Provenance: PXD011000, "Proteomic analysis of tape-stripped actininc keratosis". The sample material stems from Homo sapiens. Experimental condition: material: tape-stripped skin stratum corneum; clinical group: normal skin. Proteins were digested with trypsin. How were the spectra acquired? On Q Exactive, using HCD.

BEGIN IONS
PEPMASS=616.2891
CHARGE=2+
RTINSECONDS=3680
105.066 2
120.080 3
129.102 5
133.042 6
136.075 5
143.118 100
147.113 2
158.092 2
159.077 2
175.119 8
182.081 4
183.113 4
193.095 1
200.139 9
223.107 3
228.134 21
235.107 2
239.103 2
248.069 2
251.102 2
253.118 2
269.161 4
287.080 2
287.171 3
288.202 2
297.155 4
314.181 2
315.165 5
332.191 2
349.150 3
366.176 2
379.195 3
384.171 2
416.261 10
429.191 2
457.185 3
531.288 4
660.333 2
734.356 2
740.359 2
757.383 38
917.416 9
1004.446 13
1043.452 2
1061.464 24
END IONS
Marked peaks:
175.119 y1 +R
288.202 y2 +L
416.261 y3 +Q
531.288 y4 +D
660.333 y5 +E
757.383 y6 +P
379.195 y6²⁺
917.416 y7 +C[Carbamidomethyl]
1004.446 y8 +S
1061.464 y9 +G
228.134 b2 +[Carbamidomethyl]-LG
315.165 b3 +S
158.092 y1-NH3
740.359 y6-NH3
1043.452 y9-H2O
297.155 b3-H2O
457.185 b4-H2O
143.118 a1
200.139 a2
287.171 a3
248.069 internal SC[Carbamidomethyl]
133.042 imm. C(cam)
Proposed sequence: [Carbamidomethyl]-LGSC[Carbamidomethyl]PEDQLR - fairly confident
Molecular formula: C49H82N16O19S | Mass error: -2.1 ppm | Backbone bonds with an ion: 9 of 9 | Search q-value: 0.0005 | Species: Homo sapiens | Observed mass: 1230.564 Da | Residues the ladder does not order: none